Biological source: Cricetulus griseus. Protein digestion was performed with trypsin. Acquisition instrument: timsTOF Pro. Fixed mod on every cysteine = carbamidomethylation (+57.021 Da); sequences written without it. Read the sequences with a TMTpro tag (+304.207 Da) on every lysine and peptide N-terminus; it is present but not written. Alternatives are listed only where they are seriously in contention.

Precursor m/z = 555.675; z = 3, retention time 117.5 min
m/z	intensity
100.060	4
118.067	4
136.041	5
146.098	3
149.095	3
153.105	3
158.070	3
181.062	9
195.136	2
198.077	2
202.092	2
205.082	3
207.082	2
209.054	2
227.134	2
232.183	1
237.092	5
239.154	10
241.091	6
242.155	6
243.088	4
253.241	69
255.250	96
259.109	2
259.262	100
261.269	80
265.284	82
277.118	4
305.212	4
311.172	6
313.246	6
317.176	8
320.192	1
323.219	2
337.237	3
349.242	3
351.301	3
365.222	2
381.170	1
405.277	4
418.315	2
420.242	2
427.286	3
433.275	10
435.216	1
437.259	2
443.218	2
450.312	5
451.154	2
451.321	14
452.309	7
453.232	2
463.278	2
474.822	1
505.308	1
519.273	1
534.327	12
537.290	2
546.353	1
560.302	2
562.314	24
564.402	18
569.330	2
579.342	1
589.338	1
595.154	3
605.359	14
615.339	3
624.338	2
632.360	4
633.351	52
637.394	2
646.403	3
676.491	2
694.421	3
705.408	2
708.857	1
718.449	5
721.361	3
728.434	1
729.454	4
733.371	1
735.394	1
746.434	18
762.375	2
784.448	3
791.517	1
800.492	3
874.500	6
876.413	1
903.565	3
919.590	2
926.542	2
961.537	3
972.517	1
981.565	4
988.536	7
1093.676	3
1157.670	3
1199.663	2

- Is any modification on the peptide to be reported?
  None to report.

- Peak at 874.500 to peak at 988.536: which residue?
  A gap of 114.036 fits asparagine (N), residue mass 114.043.

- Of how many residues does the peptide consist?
  9 residues.

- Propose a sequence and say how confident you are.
  QEALQNLLK 99%

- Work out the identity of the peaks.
  633.35 b3; 562.31 b2; 746.43 b4; 564.40 y2; 451.32 y1; 605.36 a3; 534.33 a2; 433.28 b1; 988.54 b6; 874.50 b5; 305.21 intact tag; 405.28 a1; 615.34 b3-H2O; 919.59 y5; 728.43 b4-H2O

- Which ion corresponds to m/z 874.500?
  At m/z 874.500 the ion is b5, which denotes the first 5 residues (QEALQ), charge 1+.

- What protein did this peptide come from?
  Thyroid hormone receptor interactor 11 (Trip11, A0A8C2LRS5), residues 1400 to 1408 (shared; other genes: 1).

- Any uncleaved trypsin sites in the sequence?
  There are none.

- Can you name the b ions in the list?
  b1, b2, b3, b4, b5 and b6.